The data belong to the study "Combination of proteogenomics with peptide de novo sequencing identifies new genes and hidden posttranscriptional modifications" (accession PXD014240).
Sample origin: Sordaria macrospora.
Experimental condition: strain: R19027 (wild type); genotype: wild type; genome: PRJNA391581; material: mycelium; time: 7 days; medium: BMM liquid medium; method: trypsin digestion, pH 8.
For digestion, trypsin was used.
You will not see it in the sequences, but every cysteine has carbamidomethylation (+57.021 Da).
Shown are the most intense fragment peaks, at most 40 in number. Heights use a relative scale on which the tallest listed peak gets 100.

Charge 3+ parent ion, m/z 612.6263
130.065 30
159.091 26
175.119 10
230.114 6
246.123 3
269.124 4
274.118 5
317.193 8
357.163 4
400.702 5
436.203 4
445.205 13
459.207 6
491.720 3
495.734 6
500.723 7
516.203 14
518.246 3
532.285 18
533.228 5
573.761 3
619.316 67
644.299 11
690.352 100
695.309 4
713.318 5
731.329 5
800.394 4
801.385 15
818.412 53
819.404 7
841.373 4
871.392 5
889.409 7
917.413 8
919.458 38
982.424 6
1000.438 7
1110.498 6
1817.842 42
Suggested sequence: ERDDKSWTQASSQAAR
Confidence: 0.99
Theoretical neutral mass: 1834.8558 Da
Share of listed intensity explained: 75%
Backbone bonds with an ion: 10 of 15
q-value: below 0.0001
Protein: Uncharacterized protein (SMACR_00612, A0A8S8ZL82)
Location: 48-63
Taxon: Sordaria macrospora
Order not fixed by the main ion series: E1-D4, S12-Q13
Peak annotations:
W immonium: 159.09
y1: 175.12
internal TQ: 230.11
internal SW-CO: 246.12
b2-NH3: 269.12
internal SW: 274.12
y3: 317.19
b6-H2O++: 357.16
y8-H2O++: 400.70
b7++: 459.21
b8-H2O++: 500.72
b4: 516.20
y5: 532.29
b9++: 573.76
y6: 619.32
b5: 644.30
y7: 690.35
b6-H2O: 713.32
b6: 731.33
y8-H2O: 800.39
y8-NH3: 801.39
y8: 818.41
b7: 917.41
y9: 919.46
b8-H2O: 1000.44